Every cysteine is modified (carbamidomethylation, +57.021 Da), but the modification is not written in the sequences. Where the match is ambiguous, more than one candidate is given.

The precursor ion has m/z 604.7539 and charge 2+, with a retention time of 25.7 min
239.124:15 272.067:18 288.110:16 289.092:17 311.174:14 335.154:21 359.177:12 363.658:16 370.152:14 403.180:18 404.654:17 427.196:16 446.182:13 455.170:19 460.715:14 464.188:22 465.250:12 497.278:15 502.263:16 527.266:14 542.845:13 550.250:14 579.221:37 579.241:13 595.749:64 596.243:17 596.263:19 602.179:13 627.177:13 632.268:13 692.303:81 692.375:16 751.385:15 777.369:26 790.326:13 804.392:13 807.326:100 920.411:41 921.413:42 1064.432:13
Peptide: QCIDIDECR
ID confidence: firm, 99%
Calculated mass: 1207.4962 Da; Precursor mass error: -2.4 ppm; Intensity explained: 54%; Bonds covered: 6 of 8; Precursor neutral mass: 1207.493 Da; Residues the ladder does not order: Q1-C2, C8-R9
Interpreted peaks:
239.124 15 unknown
272.067 18 b2-NH3+
288.110 16 unknown
289.092 17 b2+
311.174 14 unknown
335.154 21 y2+
359.177 12 unknown
363.658 16 unknown
370.152 14 unknown
403.180 18 unknown
404.654 17 unknown
427.196 16 unknown
446.182 13 y3-H2O+
455.170 19 unknown
460.715 14 y7++
464.188 22 y3+
465.250 12 unknown
497.278 15 unknown
502.263 16 unknown
527.266 14 unknown
542.845 13 unknown
550.250 14 unknown
579.221 37 y4+
579.241 13 unknown
595.749 64 prec-H2O++
596.243 17 prec-NH3++
596.263 19 unknown
602.179 13 unknown
627.177 13 unknown
632.268 13 unknown
692.303 81 y5+
692.375 16 unknown
751.385 15 unknown
777.369 26 unknown
790.326 13 unknown
804.392 13 unknown
807.326 100 y6+
920.411 41 y7+
921.413 42 y7+ isotope
1064.432 13 unknown

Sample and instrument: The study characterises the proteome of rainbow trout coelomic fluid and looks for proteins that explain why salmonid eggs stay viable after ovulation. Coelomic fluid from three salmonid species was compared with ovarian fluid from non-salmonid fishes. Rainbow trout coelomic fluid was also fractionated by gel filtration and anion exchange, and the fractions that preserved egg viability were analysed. Protease: trypsin. Source instrument: timsTOF Pro.